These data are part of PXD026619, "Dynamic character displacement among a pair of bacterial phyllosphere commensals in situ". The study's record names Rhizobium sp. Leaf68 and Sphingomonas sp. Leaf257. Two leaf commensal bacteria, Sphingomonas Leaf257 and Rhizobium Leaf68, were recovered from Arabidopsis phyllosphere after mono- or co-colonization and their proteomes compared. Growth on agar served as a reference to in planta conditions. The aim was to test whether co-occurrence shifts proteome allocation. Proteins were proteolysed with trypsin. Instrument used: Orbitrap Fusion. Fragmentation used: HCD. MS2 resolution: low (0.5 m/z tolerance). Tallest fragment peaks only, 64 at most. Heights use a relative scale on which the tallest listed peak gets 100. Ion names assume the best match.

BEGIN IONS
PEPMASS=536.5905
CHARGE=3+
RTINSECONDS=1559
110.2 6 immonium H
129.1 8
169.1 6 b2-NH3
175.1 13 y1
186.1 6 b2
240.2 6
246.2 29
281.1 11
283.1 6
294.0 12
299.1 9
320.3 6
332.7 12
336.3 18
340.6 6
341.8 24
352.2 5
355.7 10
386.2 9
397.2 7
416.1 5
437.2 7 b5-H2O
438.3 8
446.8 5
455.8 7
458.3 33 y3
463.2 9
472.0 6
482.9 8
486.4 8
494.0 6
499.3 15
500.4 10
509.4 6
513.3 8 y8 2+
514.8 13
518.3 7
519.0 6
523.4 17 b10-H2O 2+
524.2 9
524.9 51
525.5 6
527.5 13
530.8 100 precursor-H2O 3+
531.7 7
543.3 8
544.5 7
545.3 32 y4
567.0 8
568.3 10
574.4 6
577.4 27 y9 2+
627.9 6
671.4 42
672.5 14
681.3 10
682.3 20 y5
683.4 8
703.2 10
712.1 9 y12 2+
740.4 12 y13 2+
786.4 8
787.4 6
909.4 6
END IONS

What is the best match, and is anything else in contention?
QGGPDKDVEHSPWR
Reliability: 0.99

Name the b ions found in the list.
b2.

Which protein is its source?
DUF3140 domain-containing protein (HKX05_07725, A0A7Y7QSK3, Sphingomonas sanguinis), residues 86 to 99 (not unique: other genes encoding it, 3).

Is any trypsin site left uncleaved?
It contains 1, located after K6.